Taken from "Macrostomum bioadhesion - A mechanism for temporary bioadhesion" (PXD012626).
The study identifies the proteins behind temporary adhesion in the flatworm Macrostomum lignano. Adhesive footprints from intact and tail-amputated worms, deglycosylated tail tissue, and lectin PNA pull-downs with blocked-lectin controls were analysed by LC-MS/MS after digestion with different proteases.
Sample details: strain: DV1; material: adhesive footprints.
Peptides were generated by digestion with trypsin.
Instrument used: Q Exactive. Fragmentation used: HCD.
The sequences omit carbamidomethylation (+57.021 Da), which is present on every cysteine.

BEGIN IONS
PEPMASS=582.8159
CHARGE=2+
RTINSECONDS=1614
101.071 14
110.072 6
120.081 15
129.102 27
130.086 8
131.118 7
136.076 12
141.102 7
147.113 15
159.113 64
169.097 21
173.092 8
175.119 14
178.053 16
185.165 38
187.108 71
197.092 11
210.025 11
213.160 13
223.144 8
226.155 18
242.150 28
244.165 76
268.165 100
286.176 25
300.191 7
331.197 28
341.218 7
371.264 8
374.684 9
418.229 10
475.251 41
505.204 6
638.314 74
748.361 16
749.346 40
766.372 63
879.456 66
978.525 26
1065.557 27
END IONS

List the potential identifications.
VSVIQYGSSPK (confidence 99%)

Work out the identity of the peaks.
m/z 268.165: b3-H2O
m/z 244.165: y2
m/z 638.314: y6
m/z 187.108: b2
m/z 879.456: y8
m/z 159.113: a2
m/z 766.372: y7
m/z 475.251: y5
m/z 749.346: y7-NH3
m/z 185.165: internal-VI-CO
m/z 331.197: y3
m/z 242.150: internal-IQ
m/z 1065.557: y10
m/z 129.102: y1-H2O
m/z 978.525: y9
m/z 286.176: b3
m/z 169.097: b2-H2O
m/z 226.155: y2-H2O
m/z 748.361: y7-H2O
m/z 147.113: y1
m/z 101.071: imm(Q)
m/z 213.160: internal-VI
m/z 136.076: imm(Y)
m/z 418.229: y4
m/z 374.684: y7-H2O^2
m/z 130.086: y1-NH3
m/z 341.218: internal-VIQ
m/z 300.191: internal-SVI

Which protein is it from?
VWFA domain-containing protein (A0A1I8G8D6), residues 3500 to 3510 (other genes whose proteins hold it: 2).

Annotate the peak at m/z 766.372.
mz=766.372; ion=y7; description=the last 7 residues (QYGSSPK), charge 1+